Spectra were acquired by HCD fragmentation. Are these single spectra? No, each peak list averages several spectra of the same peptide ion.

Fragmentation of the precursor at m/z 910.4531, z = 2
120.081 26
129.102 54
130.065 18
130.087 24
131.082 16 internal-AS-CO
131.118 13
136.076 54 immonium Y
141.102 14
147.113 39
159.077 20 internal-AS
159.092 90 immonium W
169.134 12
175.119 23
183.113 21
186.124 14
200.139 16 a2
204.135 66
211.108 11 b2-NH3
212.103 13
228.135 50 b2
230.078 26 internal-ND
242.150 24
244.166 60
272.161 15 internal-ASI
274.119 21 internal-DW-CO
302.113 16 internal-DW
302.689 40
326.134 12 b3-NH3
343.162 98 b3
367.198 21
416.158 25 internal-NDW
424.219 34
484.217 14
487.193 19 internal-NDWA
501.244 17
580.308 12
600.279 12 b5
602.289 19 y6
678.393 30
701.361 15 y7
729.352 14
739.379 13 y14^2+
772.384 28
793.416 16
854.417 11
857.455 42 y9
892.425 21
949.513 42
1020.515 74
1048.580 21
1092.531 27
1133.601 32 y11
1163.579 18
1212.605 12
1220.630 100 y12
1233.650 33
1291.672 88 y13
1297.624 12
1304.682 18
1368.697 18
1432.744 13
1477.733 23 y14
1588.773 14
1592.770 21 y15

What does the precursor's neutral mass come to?
The calculation (m/z − 1.00728) × 2 returns 1818.892 Da.

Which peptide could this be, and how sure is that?
#1 INDWASIYGVVGVGYGK with a sodium ion in place of a proton (+21.982 Da) (unlocalised) (confidence 99%)

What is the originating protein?
Outer membrane protein X (ompX, P0A917), residues 96 to 112.

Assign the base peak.
The peak at m/z 1220.630 is y12: the last 12 residues (SIYGVVGVGYGK), charge 1+.

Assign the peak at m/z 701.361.
For m/z 701.361, the assignment is y7: the last 7 residues (VGVGYGK), charge 1+.